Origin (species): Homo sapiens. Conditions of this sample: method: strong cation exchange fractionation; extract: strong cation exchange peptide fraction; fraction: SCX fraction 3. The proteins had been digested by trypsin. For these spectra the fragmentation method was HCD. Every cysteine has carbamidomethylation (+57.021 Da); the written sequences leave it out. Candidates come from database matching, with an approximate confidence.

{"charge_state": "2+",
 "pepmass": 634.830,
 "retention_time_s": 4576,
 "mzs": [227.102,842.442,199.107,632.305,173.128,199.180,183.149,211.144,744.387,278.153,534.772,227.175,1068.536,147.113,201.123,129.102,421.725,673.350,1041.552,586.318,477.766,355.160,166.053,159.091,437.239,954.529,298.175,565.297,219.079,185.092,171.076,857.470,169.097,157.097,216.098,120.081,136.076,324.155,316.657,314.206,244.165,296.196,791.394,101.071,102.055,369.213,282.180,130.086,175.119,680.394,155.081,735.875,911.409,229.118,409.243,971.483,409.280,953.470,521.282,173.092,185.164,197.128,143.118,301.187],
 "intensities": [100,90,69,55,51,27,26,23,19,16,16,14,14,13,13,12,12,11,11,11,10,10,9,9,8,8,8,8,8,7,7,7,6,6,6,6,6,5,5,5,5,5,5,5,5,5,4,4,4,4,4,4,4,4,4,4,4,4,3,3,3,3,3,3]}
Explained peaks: 842.442 -> y8 | 632.305 -> y6 | 173.128 -> a2 | 278.153 -> y2 | 534.772 -> y10^2+ | 1068.536 -> y10 | 147.113 -> y1 | 201.123 -> b2 | 129.102 -> y1-H2O | 421.725 -> y8^2+ | 355.160 -> int(PAAD) | 437.239 -> int(IPEP) | 298.175 -> b3 | 565.297 -> int(PLPAAD) | 324.155 -> int(PEP) | 316.657 -> y6^2+ | 102.055 -> imm. E | 282.180 -> int(LPA) | 130.086 -> y1-NH3 | 971.483 -> y9 | 953.470 -> y9-H2O
Rank 1: SIPEPLPAADMK - 99%
PTMs: none
Intensity explained: 42%
Backbone bonds with an ion: 6 of 11
Protein: AT-rich interactive domain-containing protein 5B (ARID5B, Q14865)
Organism: Homo sapiens
Residues whose order the peaks leave open: S1-I2, P5-L6, P7-D10